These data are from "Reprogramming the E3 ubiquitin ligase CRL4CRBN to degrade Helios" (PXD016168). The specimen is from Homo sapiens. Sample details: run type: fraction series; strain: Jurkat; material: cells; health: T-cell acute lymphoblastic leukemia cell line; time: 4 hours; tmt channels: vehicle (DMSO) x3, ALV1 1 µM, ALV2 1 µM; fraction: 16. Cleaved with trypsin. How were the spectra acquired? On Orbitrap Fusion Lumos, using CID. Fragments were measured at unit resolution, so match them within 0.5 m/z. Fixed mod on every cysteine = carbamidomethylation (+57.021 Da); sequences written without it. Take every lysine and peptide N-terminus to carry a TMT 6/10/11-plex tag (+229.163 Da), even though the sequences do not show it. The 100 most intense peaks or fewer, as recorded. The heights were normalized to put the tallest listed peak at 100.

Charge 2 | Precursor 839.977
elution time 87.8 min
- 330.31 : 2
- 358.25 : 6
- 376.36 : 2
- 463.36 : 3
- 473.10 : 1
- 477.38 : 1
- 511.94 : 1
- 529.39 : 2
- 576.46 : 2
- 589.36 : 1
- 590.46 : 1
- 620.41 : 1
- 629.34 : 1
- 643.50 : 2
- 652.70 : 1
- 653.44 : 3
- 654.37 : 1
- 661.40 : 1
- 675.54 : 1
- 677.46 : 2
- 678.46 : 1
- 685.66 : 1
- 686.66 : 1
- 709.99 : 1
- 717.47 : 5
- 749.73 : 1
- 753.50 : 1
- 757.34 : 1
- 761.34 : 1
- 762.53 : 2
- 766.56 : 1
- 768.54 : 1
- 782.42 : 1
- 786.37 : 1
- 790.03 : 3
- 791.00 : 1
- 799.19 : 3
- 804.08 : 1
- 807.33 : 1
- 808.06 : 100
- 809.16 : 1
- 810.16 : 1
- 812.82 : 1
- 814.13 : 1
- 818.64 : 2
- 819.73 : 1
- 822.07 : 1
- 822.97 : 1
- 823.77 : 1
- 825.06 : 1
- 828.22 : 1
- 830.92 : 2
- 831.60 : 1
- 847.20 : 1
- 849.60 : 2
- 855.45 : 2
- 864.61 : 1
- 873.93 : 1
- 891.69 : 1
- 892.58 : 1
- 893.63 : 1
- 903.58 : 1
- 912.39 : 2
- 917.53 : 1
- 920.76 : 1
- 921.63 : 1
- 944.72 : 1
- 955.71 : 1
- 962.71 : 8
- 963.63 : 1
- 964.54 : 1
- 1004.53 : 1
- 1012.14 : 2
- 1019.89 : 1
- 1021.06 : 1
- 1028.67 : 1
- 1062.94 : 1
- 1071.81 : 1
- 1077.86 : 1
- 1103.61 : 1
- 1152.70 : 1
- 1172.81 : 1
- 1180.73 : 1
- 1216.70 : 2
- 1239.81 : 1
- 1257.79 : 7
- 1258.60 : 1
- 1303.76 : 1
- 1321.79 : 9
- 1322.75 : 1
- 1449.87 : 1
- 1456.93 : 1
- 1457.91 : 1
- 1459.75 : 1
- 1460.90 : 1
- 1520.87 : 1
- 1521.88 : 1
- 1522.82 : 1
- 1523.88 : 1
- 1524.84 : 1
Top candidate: QPM(ox)DLSSVISK (prob. 0.99)
Molecular formula: C67[13C]8H129N15[15N]2O23S
Intensity explained: 17%
Backbone bonds with an ion: 5 of 10
Protein match: ATPase family AAA domain-containing protein 2 (ATAD2, Q6PL18)
Organism: Homo sapiens
Precursor neutral mass: 1677.939 Da
Stretches of unproven order: P2-D4, L5-V8
Peak assignments: 358.25 = b1; 376.36 = y1; 463.36 = y2; 576.46 = y3; 717.47 = b4; 830.92 = precursor-H2O++; 962.71 = y7; 963.63 = y7 iso1; 1321.79 = y10; 1322.75 = y10 iso1